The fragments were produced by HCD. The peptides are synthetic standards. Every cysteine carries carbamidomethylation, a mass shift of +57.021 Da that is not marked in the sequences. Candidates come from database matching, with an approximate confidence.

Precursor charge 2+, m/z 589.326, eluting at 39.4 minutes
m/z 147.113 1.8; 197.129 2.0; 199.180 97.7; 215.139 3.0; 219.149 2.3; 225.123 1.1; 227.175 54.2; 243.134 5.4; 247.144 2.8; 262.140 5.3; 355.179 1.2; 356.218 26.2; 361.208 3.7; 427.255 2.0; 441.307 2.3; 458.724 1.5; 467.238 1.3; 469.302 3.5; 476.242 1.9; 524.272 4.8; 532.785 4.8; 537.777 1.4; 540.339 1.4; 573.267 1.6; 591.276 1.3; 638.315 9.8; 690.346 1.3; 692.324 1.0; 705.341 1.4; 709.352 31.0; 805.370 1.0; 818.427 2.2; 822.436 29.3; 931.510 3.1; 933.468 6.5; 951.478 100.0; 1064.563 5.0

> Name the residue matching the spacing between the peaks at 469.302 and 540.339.
The peaks are 71.037 apart, matching alanine (A) with residue mass 71.037.

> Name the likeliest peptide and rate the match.
LIEIANYVDK (almost certain)

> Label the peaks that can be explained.
ion	m/z
y1	147.113
a2	199.180
int(IE-CO)	215.139
int(IE-H2O)	225.123
b2	227.175
int(IE)	243.134
y2	262.140
y6++	355.179
b3	356.218
y3	361.208
int(IEIA)	427.255
a4	441.307
y8-H2O++	467.238
b4	469.302
y8++	476.242
y4	524.272
y9++	532.785
b5	540.339
y5	638.315
y6-NH3	692.324
y6	709.352
y7	822.436
y8-H2O	933.468
y8	951.478
y9	1064.563